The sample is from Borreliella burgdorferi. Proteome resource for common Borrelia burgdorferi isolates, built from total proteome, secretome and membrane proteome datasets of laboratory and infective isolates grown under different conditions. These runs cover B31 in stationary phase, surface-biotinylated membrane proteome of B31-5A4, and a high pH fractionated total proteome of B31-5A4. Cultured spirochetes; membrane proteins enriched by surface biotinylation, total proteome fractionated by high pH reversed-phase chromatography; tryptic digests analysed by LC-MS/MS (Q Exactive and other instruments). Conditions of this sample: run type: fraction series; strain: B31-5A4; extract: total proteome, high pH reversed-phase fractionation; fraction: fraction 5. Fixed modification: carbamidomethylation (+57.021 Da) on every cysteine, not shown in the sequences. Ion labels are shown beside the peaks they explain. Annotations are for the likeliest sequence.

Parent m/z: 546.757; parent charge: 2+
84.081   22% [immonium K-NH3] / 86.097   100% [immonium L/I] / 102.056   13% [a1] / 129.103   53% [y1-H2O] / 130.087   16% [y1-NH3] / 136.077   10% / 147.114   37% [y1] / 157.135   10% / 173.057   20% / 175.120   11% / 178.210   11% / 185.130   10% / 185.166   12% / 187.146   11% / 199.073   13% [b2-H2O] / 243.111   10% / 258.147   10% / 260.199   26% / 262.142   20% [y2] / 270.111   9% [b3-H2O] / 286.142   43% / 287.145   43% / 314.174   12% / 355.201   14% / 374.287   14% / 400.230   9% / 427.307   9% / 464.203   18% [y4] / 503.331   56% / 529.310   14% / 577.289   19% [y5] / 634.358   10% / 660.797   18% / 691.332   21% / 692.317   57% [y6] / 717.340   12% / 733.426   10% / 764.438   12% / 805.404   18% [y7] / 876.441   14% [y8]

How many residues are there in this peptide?
Length: 10 residues.

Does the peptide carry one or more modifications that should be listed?
Yes. Modification entry: deamidation on N8.

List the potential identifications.
ESAIDLSN[Deamidated]DK (near certain)